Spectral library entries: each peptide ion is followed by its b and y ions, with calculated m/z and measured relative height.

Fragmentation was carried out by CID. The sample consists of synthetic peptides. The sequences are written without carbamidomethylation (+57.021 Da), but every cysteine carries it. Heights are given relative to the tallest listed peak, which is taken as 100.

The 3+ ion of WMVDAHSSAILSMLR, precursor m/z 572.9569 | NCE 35
175.119: 1 "y1+" / 253.641: 1 "y4++" / 288.203: 2 "y2+" / 310.183: 6 "y5++" / 318.127: 9 "b2+"
366.725: 3 "y6++" / 370.663: 1 "b6++" / 402.244: 1 "y7++" / 414.179: 1 "b7++" / 417.195: 2 "b3+"
419.243: 5 "y3+" / 457.695: 10 "b8++" / 489.276: 1 "y9++" / 493.213: 11 "b9++" / 506.276: 39 "y4+"
532.222: 4 "b4+" / 549.755: 17 "b10++" / 557.805: 5 "y10++" / 593.324: 19 "y11++" / 603.260: 1 "b5+"
606.298: 7 "b11++" / 619.360: 33 "y5+" / 649.814: 1 "b12++" / 650.838: 18 "y12++" / 700.372: 100 "y13++"
715.334: 1 "b13++" / 732.444: 9 "y6+" / 740.318: 1 "b6+" / 765.892: 22 "y14++" / 771.876: 1 "b14++"
803.481: 3 "y7+" / 827.350: 1 "b7+" / 890.513: 2 "y8+" / 914.383: 1 "b8+" / 977.545: 3 "y9+"
985.420: 4 "b9+" / 1098.504: 2 "b10+" / 1114.604: 1 "y10+" / 1185.641: 1 "y11+" / 1211.588: 1 "b11+"
1298.620: 1 "b12+" / 1300.668: 1 "y12+"

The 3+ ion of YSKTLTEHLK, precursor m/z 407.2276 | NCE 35
147.113: 3 "y1+" / 190.102: 1 "b3++" / 199.132: 3 "y3++" / 251.103: 9 "b2+" / 260.197: 10 "y2+"
263.653: 1 "y4++" / 297.168: 2 "b5++" / 314.177: 16 "y5++" / 347.692: 4 "b6++" / 370.719: 13 "y6++"
379.198: 3 "b3+" / 397.256: 13 "y3+" / 412.213: 3 "b7++" / 421.243: 7 "y7++" / 480.245: 86 "b4+"
480.743: 86 "b8++" / 485.290: 36 "y8++" / 526.298: 20 "y4+" / 528.806: 100 "y9++" / 537.285: 10 "b9++"
593.329: 5 "b5+" / 627.346: 19 "y5+" / 694.377: 1 "b6+" / 740.430: 2 "y6+" / 823.420: 4 "b7+"
841.478: 9 "y7+" / 960.479: 1 "b8+"

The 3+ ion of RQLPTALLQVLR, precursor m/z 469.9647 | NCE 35
143.087: 1 "b2++" / 175.119: 25 "y1+" / 194.139: 1 "y3++" / 248.156: 1 "b4++" / 258.169: 6 "y4++"
285.167: 1 "b2+" / 288.203: 21 "y2+" / 298.679: 2 "b5++" / 314.711: 21 "y5++" / 334.198: 8 "b6++"
371.253: 12 "y6++" / 387.271: 30 "y3+" / 390.740: 54 "b7++" / 398.251: 6 "b3+" / 406.771: 6 "y7++"
447.282: 80 "b8++" / 457.295: 2 "y8++" / 495.304: 1 "b4+" / 505.821: 2 "y9++" / 511.311: 23 "b9++"
515.330: 87 "y4+" / 560.846: 39 "b10++" / 596.352: 6 "b5+" / 617.388: 100 "b11++" / 626.393: 1 "y11++"
628.414: 35 "y5+" / 667.389: 23 "b6+" / 741.498: 6 "y6+" / 780.473: 30 "b7+" / 812.535: 2 "y7+"
893.557: 4 "b8+" / 913.583: 1 "y8+" / 1021.615: 1 "b9+" / 1120.684: 1 "b10+"